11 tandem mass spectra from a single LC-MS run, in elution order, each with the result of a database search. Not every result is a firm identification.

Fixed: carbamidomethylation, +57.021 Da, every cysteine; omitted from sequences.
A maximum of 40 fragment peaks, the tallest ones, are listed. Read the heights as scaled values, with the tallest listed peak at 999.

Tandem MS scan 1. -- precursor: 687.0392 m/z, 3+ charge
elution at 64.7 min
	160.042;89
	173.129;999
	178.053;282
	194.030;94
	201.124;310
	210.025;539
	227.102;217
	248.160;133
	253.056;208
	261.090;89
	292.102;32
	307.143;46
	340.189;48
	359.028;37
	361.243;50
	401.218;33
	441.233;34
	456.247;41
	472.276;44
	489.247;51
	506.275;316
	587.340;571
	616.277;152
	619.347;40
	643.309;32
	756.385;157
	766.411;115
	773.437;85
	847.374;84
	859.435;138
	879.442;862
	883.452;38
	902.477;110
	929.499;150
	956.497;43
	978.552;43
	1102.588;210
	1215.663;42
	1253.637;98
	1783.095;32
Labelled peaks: y2 +TK = 248.16, y3 +I = 361.24, y5 +PE = 587.34, y7 +SV = 773.44, y8 +E = 902.48, y10 +TV = 1102.59, y11 +I = 1215.66, y17^2 = 929.50, b2 +TV = 201.12, b9 = 956.50, y4-H2O = 472.28, a2 = 173.13, internal-PE = 227.10, internal-PEIT = 441.23
Match: TVTTTTTHITVESVPEITK as its M+1 isotope
Certainty: 0.90
Elemental formula: C89H152N22O33; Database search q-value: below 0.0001; Organism: Salmo salar

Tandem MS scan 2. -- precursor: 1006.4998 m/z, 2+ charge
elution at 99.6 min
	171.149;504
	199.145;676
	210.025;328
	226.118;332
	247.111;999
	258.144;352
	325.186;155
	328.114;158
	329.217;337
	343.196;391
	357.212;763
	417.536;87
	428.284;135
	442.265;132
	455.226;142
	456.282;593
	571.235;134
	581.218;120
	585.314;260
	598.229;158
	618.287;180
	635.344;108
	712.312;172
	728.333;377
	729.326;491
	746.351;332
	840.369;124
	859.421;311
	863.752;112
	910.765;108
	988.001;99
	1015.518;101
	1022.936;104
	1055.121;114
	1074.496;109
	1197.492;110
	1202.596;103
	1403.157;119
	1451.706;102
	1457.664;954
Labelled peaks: y4 = 455.23, y5 +Y = 618.29, y6 +Q = 746.35, y7 +I = 859.42, y9 +GV = 1015.52, y13 = 1457.66, y13^2 = 729.33, b2 +VV = 199.15, b5 +VSG = 442.27, y6-H2O = 728.33, a2 = 171.15, internal-SGL = 258.14, internal-PDD = 328.11, internal-VVSG = 343.20, internal-VSGL = 357.21
Match: VVVSGLPDDDGVIQYGHEL
Certainty: 0.90
Elemental formula: C89H138N22O31; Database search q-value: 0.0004; Organism: Salmo salar

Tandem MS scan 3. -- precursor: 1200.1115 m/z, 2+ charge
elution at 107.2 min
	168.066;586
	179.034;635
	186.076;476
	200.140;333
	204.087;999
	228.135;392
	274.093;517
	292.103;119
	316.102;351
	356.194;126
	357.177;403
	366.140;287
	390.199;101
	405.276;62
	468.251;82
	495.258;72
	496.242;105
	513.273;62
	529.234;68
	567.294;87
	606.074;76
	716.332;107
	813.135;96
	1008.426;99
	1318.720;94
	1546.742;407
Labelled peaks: y3 +N(+0.98)QK = 390.20, y5 +YY = 716.33, y7 +YE = 1008.43, y13 = 1546.74, b2 +VQ = 228.14, b3 +E = 357.18, b5 +VG = 513.27, b5-H2O = 495.26, b5-NH3 = 496.24, a2 = 200.14
Match: VQEVGVLQPAAISVYEYYN(+0.98)QK
Certainty: 0.50
Could also be: VQEVGVLQPAAISVYEYYNQ(+0.98)K 0.35
The doubt is over which residue is modified.

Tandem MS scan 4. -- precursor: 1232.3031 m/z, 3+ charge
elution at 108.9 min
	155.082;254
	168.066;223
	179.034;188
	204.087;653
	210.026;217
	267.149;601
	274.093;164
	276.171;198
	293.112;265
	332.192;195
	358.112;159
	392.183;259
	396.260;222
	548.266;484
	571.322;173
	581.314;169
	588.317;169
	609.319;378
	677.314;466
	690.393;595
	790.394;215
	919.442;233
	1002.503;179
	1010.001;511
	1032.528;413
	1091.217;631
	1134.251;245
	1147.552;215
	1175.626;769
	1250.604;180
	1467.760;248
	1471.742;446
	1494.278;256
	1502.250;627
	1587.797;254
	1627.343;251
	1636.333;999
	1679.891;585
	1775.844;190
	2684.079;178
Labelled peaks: y3 +GQK = 332.19, y5 +SE = 548.27, y6 +E = 677.31, y7 +I = 790.39, y8 +E = 919.44, y9 +I = 1032.53, y10 +D = 1147.55, y13 +PVK = 1471.74, y27^2 = 1502.25, b6 = 690.39, y30-NH3^2 = 1627.34, a2 = 267.15, internal-KPGL = 396.26
Match: FFKPGLPFNLHVYLTDTSGSPVKDIEIESEGQK as its M+2 isotope
Certainty: 0.85
Elemental formula: C170H258N40O52; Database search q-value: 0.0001; Organism: Salmo salar

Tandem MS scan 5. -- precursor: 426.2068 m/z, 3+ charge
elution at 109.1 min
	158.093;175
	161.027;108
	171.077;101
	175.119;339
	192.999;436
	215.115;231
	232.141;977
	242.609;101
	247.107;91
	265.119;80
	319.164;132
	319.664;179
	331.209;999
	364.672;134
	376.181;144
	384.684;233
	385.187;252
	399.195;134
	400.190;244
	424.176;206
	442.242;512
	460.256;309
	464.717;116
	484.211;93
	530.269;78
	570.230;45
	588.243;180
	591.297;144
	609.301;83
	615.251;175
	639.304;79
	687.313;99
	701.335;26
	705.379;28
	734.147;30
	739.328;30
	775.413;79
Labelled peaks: y1 +R = 175.12, y2 +G = 232.14, y3 +V = 331.21, y4 +E = 460.26, y7^2 +M(+15.99)SG = 376.18, y1-NH3 = 158.09, y2-NH3 = 215.12, y4-H2O = 442.24
Match: YLTFM(+15.99)SGEVGR as its M+1 isotope
Certainty: 0.95
Elemental formula: C56H86N14O18S; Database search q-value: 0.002

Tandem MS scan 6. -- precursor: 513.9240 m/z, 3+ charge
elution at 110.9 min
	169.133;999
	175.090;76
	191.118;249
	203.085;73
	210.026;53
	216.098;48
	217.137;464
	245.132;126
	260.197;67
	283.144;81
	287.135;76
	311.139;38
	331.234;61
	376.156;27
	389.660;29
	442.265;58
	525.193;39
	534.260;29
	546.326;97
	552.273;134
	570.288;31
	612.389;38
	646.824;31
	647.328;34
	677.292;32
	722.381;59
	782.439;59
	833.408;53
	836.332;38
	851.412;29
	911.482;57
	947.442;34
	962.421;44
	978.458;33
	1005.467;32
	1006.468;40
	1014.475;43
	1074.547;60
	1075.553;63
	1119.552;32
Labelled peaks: y5 = 647.33, y7 +EG = 833.41, y8 +N = 947.44, y10^2 +GV = 552.27, b10 = 978.46
Match: SFLSGVNEGSPCKR as its M+2 isotope
Certainty: 0.65

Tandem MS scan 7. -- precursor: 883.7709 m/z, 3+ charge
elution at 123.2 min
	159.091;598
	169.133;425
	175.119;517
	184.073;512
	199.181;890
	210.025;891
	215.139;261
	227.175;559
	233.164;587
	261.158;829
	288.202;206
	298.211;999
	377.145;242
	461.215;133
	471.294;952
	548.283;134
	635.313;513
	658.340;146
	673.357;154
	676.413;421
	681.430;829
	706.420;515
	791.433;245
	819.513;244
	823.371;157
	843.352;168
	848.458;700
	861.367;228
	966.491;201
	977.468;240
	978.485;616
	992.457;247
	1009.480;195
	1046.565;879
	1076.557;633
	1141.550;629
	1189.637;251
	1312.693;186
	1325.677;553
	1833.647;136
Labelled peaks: y1 +R = 175.12, y2 +I = 288.20, y5 +QIF = 676.41, y6 +D = 791.43, y7 +G = 848.46, y9 +EV = 1076.56, y10 +L = 1189.64
Match: SSGDGADNGANAVTLQLEVGDQIFIR as its M+2 isotope
Certainty: 0.65
Could also be: SSGDGADN(+0.98)GANAVTLQLEVGDQIFIR as its M+1 isotope 0.15
A deamidated peptide is hard to tell from a heavier isotope of the unmodified one.

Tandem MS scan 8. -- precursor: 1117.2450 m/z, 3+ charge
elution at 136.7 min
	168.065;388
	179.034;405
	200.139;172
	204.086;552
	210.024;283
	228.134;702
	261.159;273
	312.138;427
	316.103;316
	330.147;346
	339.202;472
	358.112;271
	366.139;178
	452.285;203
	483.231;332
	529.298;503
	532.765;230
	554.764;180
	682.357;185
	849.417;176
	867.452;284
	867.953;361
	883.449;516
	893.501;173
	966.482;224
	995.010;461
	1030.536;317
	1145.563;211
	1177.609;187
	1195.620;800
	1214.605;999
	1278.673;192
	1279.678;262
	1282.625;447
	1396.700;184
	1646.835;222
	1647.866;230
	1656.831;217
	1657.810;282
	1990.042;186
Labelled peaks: y2 +NK = 261.16, y9 = 1145.56, b8 = 883.45, b13 = 1396.70, b15 +LH = 1646.84
Match: KISPTNNQAN(+0.98)IVDLHPAQVYSIRMFSYNK
Certainty: 0.15
Could also be: KISPTNNQANIVDLHPAQVYSIRMFSYNK as its M+1 isotope 0.15; KISPTN(+0.98)NQANIVDLHPAQVYSIRMFSYNK 0.05

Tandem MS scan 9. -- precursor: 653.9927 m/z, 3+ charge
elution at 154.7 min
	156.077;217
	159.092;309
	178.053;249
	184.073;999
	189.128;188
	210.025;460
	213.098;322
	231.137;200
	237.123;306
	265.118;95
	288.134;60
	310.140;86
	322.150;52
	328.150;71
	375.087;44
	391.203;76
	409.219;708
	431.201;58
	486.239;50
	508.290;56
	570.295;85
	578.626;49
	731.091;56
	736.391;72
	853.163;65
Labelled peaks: y1 +H = 156.08, y2 +G = 213.10, y4 +PV = 409.22, y5 +V = 508.29, y7 +DL = 736.39, b2 +TY = 265.12, a2 = 237.12, internal-TW = 288.13, internal-PET-H2O = 310.14, internal-PET = 328.15, W immonium = 159.09
Match: TYFPETWIWDLVPVGH
Certainty: 0.90
Elemental formula: C97H130N20O24; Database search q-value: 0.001

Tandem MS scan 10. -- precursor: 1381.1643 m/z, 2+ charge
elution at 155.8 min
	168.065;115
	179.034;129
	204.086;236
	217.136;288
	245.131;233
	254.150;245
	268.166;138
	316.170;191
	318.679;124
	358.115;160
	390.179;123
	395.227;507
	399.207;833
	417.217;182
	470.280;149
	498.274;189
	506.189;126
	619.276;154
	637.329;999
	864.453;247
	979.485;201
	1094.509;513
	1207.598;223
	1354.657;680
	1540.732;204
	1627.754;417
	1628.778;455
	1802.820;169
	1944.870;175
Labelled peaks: y3 +FTK = 395.23, y5 +NQ = 637.33, y7 +NI = 864.45, y8 +D = 979.49, y9 +D = 1094.51, y10 +L = 1207.60, y11 +F = 1354.66, y12 +W = 1540.73, y13 +S = 1627.75, b2 +ML = 245.13, b3 +A = 316.17, b4 +T = 417.22, b4-H2O = 399.21, b5-H2O = 498.27, a2 = 217.14, internal-NQF = 390.18, internal-FDEN = 506.19
Match: MLATVFDENLSWFLDDNINQFTK
Certainty: 0.99
Elemental formula: C126H185N29O39S; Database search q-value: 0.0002; Organism: Salmo salar

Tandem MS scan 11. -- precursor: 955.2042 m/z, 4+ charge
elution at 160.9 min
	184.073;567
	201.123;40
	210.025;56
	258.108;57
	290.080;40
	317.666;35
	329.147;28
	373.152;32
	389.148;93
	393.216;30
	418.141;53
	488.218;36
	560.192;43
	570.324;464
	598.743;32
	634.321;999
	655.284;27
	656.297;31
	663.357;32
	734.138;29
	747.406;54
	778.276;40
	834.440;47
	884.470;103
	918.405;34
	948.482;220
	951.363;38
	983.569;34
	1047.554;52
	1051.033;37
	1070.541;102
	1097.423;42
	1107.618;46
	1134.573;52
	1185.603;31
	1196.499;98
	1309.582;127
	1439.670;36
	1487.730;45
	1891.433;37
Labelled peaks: y3 +M(+15.99)VK = 393.22, y6 +PGS = 634.32, y6^2 = 317.67, y7 +L = 747.41, y8 +S = 834.44, y9 +N = 948.48, y10 +V = 1047.55, y11 +S = 1134.57, b6 = 560.19, b8 +SM = 778.28, b11 +TAF = 1097.42, b12 +V = 1196.50, b13 +L = 1309.58, y6-CH4SO = 570.32, internal-SL = 201.12, internal-QE = 258.11, internal-CE = 290.08, internal-QEA = 329.15, internal-MQE = 389.15, internal-CEQ = 418.14, internal-PGSM(+15.99)V = 488.22
Match: GSDNDASMTAFVLIAMQEASLLCEQSVNSLPGSM(+15.99)VK as its M+1 isotope
Certainty: 0.85
Elemental formula: C159H262N42O58S4; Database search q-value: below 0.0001

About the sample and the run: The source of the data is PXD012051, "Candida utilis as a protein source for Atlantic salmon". The sample under study is from Salmo salar. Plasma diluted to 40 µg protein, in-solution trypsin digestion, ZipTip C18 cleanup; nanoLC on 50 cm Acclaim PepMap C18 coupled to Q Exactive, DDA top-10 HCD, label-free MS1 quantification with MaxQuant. Cleavage enzyme: trypsin. MS used: Q Exactive.